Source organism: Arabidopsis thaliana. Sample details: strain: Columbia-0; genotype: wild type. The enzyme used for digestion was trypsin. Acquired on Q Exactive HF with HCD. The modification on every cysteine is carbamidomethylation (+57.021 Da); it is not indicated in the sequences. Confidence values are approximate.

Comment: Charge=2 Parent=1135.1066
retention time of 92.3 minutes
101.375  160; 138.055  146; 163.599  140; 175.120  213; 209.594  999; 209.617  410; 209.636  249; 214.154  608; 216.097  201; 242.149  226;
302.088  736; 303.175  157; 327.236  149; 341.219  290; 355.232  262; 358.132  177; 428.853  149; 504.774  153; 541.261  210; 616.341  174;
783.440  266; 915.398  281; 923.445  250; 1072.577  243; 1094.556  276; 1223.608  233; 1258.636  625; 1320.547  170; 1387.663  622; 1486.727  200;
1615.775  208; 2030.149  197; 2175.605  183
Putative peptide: IAGIVSLEVEGENTQLEAIQR
Estimated confidence: very high, 99%
Lower-ranked matches: n/a
Modified residues: none | Error: +1.1 ppm | Backbone bonds with an ion: 10 of 20 | Protein match: Elongation factor Ts, mitochondrial (EFTS, Q5XF75) | Taxon: Arabidopsis thaliana | Observed mass: 2268.199 Da | Residues the ladder does not order: I1-G3, V5-L7, G11-E12, N13-L16, E17-I19
Peaks accounted for:
- 175.12: y1
- 214.15: a3
- 242.15: b3
- 303.18: y2
- 327.24: a4
- 341.22: internal-AGIV
- 355.23: b4
- 616.34: y5
- 1072.58: y9
- 1258.64: y11
- 1387.66: y12
- 1486.73: y13
- 1615.78: y14